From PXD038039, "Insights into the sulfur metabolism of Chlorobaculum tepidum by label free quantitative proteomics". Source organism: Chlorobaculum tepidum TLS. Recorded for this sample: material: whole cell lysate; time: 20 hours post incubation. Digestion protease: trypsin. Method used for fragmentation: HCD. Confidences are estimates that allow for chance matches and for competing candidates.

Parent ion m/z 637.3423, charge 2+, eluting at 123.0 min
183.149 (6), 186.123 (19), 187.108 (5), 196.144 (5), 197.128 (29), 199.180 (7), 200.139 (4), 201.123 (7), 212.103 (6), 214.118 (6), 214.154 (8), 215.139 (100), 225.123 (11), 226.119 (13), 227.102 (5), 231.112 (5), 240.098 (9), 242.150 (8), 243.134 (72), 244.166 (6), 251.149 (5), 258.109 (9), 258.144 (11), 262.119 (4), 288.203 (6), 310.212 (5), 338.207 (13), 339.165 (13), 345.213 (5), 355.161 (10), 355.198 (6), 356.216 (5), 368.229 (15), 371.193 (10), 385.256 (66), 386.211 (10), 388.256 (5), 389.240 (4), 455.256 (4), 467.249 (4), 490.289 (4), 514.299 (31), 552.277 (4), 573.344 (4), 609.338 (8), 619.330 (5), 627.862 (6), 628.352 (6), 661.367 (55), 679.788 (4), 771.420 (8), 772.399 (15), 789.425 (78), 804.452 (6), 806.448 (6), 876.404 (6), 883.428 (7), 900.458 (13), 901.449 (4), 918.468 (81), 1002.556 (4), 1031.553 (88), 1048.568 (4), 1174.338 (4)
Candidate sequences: {"EILEQFEPIR": 0.99}
PTMs: none
Formula: C58H92N14O18
Matched intensity: 71%
Organism: Chlorobaculum tepidum
Observed mass: 1272.670 Da
Assigned peaks: {"y2": 288.203, "y3": 385.256, "y4": 514.299, "y5": 661.367, "y6": 789.425, "y7": 918.468, "y8": 1031.553, "b2": 243.134, "b3": 356.216, "y3-NH3": 368.229, "y6-H2O": 771.420, "y6-NH3": 772.399, "y6-H2O++": 386.211, "y7-H2O": 900.458, "y7-NH3": 901.449, "b2-H2O": 225.123, "b3-H2O": 338.207, "b4-H2O": 467.249, "a2": 215.139, "EP internal": 227.102, "EQ-H2O internal": 240.098, "EQ internal": 258.109, "LEQ internal": 371.193}